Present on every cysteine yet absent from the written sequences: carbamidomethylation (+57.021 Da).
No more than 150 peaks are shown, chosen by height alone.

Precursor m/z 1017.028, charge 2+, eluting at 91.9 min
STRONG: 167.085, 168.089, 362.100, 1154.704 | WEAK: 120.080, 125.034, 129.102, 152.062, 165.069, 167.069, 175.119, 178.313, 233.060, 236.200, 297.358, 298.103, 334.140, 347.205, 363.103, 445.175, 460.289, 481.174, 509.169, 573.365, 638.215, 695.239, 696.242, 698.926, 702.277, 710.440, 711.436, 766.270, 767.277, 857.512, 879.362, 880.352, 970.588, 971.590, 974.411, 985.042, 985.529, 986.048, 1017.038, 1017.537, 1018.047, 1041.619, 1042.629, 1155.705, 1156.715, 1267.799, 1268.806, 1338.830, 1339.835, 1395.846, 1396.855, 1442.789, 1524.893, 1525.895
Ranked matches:
- (fo)-GM(ox)EFEGAIIALFHLLATR (0.90)
Chemical formula: C93H145N23O26S
Intensity explained: 59%
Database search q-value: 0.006
From protein: Protein transport protein Sec61 subunit alpha isoform 1 (SEC61A1, P61619)
Residues whose order the peaks leave open: G1-M2, A16-T17
Assigned peaks:
175.119	y1+
347.205	y3+
460.289	y4+
573.365	y5+
710.440	y6+
857.512	y7+
970.588	y8+
1041.619	y9+
1154.704	y10+
1267.799	y11+
1338.830	y12+
1395.846	y13+
1524.893	y14+
233.060	b2+
362.100	b3+
509.169	b4+
638.215	b5+
695.239	b6+
766.270	b7+
879.362	b8+
298.103	b3-CH4SO+
445.175	b4-CH4SO+
702.277	b7-CH4SO+
974.411	b9-H2O+
481.174	a4+
1017.038	parent++
334.140	int FEG
120.080	immonium F
363.103	b3+ isotope
696.242	b6+ isotope
767.277	b7+ isotope
971.590	y8+ isotope
1017.537	parent++ isotope
1018.047	parent++ 2nd isotope
1042.629	y9+ isotope
1155.705	y10+ isotope
1156.715	y10+ 2nd isotope
1268.806	y11+ isotope
1339.835	y12+ isotope
1396.855	y13+ isotope
1525.895	y14+ isotope

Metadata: Species: Homo sapiens. The protease used was trypsin. Spectra were recorded on Orbitrap Fusion Lumos using HCD fragmentation.